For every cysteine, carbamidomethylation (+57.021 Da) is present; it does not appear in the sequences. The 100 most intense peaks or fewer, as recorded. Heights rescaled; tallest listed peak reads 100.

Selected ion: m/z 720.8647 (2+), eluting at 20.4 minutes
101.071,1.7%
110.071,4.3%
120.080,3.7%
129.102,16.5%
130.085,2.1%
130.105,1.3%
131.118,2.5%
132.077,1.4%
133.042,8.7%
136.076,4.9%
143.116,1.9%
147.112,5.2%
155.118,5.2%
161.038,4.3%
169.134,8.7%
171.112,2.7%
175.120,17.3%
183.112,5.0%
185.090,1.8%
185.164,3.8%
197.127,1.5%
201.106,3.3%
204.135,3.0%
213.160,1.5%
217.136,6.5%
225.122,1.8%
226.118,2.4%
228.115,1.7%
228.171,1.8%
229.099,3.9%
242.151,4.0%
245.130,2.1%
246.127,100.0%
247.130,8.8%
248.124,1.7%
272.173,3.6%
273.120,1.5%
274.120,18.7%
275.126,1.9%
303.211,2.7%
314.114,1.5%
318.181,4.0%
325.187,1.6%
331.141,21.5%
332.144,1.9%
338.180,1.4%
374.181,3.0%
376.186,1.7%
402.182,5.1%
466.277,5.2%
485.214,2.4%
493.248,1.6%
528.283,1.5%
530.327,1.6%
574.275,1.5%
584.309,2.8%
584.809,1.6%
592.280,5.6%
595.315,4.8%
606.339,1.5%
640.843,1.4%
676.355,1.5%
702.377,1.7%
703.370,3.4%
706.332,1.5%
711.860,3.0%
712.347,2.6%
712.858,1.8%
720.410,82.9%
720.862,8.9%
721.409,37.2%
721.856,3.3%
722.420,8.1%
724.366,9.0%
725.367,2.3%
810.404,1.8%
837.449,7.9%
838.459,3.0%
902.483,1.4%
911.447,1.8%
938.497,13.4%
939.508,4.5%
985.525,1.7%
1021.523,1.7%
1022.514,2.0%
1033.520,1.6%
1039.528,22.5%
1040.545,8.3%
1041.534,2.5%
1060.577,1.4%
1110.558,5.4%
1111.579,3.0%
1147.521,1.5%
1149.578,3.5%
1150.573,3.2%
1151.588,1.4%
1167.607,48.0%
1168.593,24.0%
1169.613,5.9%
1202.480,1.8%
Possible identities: {"CIGATTLEEYRK": 0.99}
Mods: only the fixed ones | Elemental formula: C61H101N17O21S | Monoisotopic mass: 1439.7079 Da | Explained intensity: 54% | Backbone bonds with an ion: 11 of 11 | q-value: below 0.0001
Labelled peaks: 246.13 a2+, 1167.61 y10+, 1039.53 y8+, 331.14 b3+, 274.12 b2+, 129.10 y1-H2O+, 938.50 y7+, 724.37 y5+, 720.86 parent++, 247.13 a2+ isotope, 133.04 a1+, 837.45 y6+, 1110.56 y9+, 147.11 y1+, 466.28 y3+, 402.18 b4+, 136.08 Imm-Y, 595.32 y4+, 939.51 y7+ isotope, 242.15 internal-IGA, 1149.58 y10-H2O+, 1150.57 y10-H2O+ isotope, 374.18 a4+, 838.46 y6+ isotope, 711.86 parent-H2O++, 584.31 y10++, 171.11 internal-IG, 303.21 y2+, 712.35 parent-NH3++, 485.21 b5-H2O+, 725.37 y5+ isotope, 130.09 y1-NH3+, 1022.51 y8-NH3+, 275.13 b2+ isotope, 143.12 internal-IG-CO, 332.14 b3+ isotope, 1021.52 y8-H2O+, 584.81 y10++ isotope, 640.84 y11++, 130.11 y1-H2O+ isotope

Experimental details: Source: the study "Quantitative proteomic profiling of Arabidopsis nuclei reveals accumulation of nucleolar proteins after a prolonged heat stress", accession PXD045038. The sample was taken from Arabidopsis thaliana. Conditions of this sample: strain: Col-0; material: seedling nuclei; time: 15-day-old seedlings; medium: MS medium with 1% sucrose; extract: nuclear protein extract. The proteins were cleaved with trypsin. Instrument of acquisition: Q Exactive Plus.